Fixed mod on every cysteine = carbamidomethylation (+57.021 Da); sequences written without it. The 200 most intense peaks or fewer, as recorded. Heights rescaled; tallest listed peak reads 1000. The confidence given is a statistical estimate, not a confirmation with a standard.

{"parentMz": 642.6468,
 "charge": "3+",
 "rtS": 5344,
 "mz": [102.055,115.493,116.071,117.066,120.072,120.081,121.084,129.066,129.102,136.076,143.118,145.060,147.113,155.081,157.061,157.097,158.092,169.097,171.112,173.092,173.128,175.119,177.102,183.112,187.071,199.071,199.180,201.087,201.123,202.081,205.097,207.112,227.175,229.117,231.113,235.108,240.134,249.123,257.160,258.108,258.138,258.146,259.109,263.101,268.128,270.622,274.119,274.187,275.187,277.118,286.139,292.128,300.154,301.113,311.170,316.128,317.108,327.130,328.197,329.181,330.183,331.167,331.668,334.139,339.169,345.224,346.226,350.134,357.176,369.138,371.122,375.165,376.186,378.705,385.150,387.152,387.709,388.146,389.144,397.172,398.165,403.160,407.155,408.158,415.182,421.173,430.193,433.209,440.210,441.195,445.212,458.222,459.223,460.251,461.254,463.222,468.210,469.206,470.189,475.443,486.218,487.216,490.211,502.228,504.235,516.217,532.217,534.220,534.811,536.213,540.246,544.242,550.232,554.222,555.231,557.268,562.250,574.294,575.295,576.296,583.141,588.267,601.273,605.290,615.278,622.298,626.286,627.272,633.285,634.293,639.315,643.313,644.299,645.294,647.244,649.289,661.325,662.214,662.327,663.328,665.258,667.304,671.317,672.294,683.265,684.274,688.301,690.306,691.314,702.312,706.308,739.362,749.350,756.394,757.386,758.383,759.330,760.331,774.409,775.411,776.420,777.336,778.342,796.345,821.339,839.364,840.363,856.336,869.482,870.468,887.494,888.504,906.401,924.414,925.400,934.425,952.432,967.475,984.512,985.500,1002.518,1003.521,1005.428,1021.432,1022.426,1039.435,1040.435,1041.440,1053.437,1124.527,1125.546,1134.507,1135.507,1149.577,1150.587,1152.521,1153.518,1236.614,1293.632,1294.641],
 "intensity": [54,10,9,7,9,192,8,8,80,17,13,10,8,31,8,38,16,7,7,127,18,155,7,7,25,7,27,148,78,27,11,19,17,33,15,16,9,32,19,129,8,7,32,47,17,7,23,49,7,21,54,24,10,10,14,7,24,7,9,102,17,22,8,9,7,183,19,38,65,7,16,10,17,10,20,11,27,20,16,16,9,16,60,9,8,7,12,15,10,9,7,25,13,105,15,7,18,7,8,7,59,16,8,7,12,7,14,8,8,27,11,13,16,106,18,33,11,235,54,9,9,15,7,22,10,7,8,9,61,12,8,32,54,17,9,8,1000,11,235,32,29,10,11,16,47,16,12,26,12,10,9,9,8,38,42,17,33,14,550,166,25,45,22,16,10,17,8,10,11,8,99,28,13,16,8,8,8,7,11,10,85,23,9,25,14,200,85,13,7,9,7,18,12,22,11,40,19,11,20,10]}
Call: AEGVEFGSFDILSNDAVR - 99%
PTMs: none | Calculated monoisotopic mass: 1924.9167 Da | Mass error: +1.0 ppm | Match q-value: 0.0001 | Species: Marchantia polymorpha | Measured neutral mass: 1924.919 Da | Residues whose order the peaks leave open: A1-E2
Interpreted peaks:
661.325 y6
774.409 y7
662.327 y6 isotope
574.294 y5
1039.435 b10
120.081 imm F
345.224 y3
775.411 y7 isotope
175.119 y1
201.087 b2
258.108 b3
173.092 a2
460.251 y4
329.181 a4
887.494 y8
1040.435 b10 isotope
1002.518 y9
129.102 GV-CO internal
201.123 LS internal
357.176 b4
633.285 b6
407.155 GSFD internal
486.218 b5
102.055 imm E
644.299 y6-NH3
286.139 EGV internal
575.295 y5 isotope
274.187 y2
263.101 FD internal
777.336 b8
757.386 y7-NH3
1152.521 b11
350.134 SFD internal
756.394 y7-H2O
157.097 GV internal
229.117 VE internal
557.268 y5-NH3
759.330 b8-H2O
259.109 EF-H2O internal
249.123 EF-CO internal
663.328 y6 2nd isotope
888.504 y8 isotope
202.081 SN internal
387.709 y7 2+
199.180 IL-CO internal
690.306 b7
1021.432 b10-H2O
458.222 a5
187.071 EG internal
776.420 y7 2nd isotope
317.108 SND internal
292.128 FGS internal
1003.521 y9 isotope
274.119 FGS-H2O internal
605.290 a6
331.167 y6 2+
1149.577 y10
778.342 b8 isotope
277.118 EF internal
388.146 SNDA internal
1293.632 y12
1153.518 b11 isotope
346.226 y3 isotope
257.160 y2-NH3
207.112 SF-CO internal
173.128 LS-CO internal
468.210 b5-H2O
1134.507 b11-H2O
758.383 y7-NH3 isotope
330.183 a4 isotope
268.128 EGV-H2O internal
376.186 VEF internal
227.175 IL internal
158.092 y1-NH3
672.294 b7-H2O
924.414 b9
235.108 SF internal
433.209 GVEF internal
461.254 y4 isotope
760.331 b8-H2O isotope
906.401 b9-H2O
143.118 AV-CO internal
1041.440 b10 2nd isotope
459.223 a5 isotope
430.193 LSND internal
691.314 b7 isotope
634.293 b6 isotope
1135.507 b11-H2O isotope
869.482 y8-H2O
1236.614 y11
984.512 y9-H2O
1150.587 y10 isotope
205.097 FG internal
615.278 b6-H2O
145.060 GS internal
301.113 NDA internal
1294.641 y12 isotope
985.500 y9-NH3
378.705 y7-H2O 2+
328.197 y3-NH3
408.158 GSFD internal isotope
576.296 y5 2nd isotope
334.139 EFG internal
1124.527 a11
749.350 a8
870.468 y8-NH3
121.084 imm F isotope
415.182 EGVE internal
331.668 y6 2+ isotope
177.102 FG-CO internal
421.173 EFGS internal
339.169 b4-H2O
171.112 AV internal
183.112 LS-H2O internal
316.128 EFG-H2O internal
117.066 GS-CO internal
275.187 y2 isotope

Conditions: Origin (species): Marchantia polymorpha. Sample details: run type: fraction series; material: thallus with rhizoids; pooled conditions: Tak-1, Tak-2, Mpfer-1, Mpmri-1; extract: strong cation exchange fractionation; fraction: SCX fraction 6. Digestion protease: trypsin. Setup: Q Exactive Plus, HCD.